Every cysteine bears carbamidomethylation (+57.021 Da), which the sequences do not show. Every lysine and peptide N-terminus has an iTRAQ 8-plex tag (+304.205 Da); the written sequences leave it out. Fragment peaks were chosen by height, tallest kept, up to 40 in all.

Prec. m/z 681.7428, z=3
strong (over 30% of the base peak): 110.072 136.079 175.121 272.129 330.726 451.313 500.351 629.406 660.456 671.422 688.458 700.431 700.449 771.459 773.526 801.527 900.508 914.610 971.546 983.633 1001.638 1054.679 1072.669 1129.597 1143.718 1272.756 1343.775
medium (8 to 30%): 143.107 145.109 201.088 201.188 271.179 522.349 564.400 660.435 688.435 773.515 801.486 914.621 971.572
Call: RQVLLSAAEAAEVILR - 0.99
Modifications: only the fixed ones
Calculated monoisotopic mass: 2042.2155 Da
Precursor error: -4.4 ppm
Matched intensity: 67%
Source protein: T-complex protein 1 subunit beta (CCT2, A0ABI7WXP9)
Protein positions: 501-516
Organism: Felis catus
Annotation: 175.121 = y1 | 500.351 = y4 | 629.406 = y5 | 700.431 = y6 | 771.459 = y7 | 900.508 = y8 | 971.546 = y9 | 1129.597 = y11 | 688.435 = b3 | 801.527 = b4 | 914.610 = b5 | 1001.638 = b6 | 1072.669 = b7 | 1143.718 = b8 | 1272.756 = b9 | 1343.775 = b10 | 271.179 = y2-NH3 | 671.422 = b3-NH3 | 983.633 = b6-H2O | 1054.679 = b7-H2O | 660.456 = a3 | 773.526 = a4

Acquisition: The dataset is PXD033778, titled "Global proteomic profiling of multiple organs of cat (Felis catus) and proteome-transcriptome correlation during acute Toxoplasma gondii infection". Source organism: Felis catus. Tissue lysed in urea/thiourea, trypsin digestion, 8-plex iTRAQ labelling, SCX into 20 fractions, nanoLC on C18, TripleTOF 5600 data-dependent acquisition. Recorded for this sample: time: 7 days post-infection. Enzyme used for proteolysis: trypsin. Which instrument? TripleTOF 5600.